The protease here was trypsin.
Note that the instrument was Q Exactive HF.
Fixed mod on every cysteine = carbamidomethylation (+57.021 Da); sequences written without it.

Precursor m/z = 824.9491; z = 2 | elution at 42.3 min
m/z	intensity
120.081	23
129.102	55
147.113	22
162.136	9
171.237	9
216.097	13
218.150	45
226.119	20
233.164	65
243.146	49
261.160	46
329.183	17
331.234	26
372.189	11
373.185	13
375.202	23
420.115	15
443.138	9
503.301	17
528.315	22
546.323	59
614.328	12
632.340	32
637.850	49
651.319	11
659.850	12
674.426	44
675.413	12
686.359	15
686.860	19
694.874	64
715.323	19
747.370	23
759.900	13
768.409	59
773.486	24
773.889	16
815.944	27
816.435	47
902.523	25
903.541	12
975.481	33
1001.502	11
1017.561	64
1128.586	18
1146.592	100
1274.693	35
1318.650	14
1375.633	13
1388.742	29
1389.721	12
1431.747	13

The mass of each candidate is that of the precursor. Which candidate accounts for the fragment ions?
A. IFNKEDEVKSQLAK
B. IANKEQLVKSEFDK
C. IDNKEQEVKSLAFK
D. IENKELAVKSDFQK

A = IFNKEDEVKSQLAK.

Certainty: 0.99
Peak identities: F immonium (120.081); y1-18 (129.102); y1 (147.113); int. SQ (216.097); y2 (218.150); a2 (233.164); b2-18 (243.146); b2 (261.160); int. SQL (329.183); y3 (331.234); int. NKE (372.189); b3 (375.202); b4 (503.301); y5-18 (528.315); y5 (546.323); b5-18 (614.328); b5 (632.340); y11^2 (637.850); b11-17^2 (651.319); y6 (674.426); y12-17^2 (686.359); y12-17^2 M+1 (686.860); y12^2 (694.874); b6 (747.370); y13-17^2 (759.900); y13^2 (768.409); y7 (773.486); prec-18^2 (815.944); prec-17^2 (816.435); y8 (902.523); b8 (975.481); y9 (1017.561); y10-18 (1128.586); y10 (1146.592); y11 (1274.693); b11 (1318.650); y12 (1388.742); b12 (1431.747)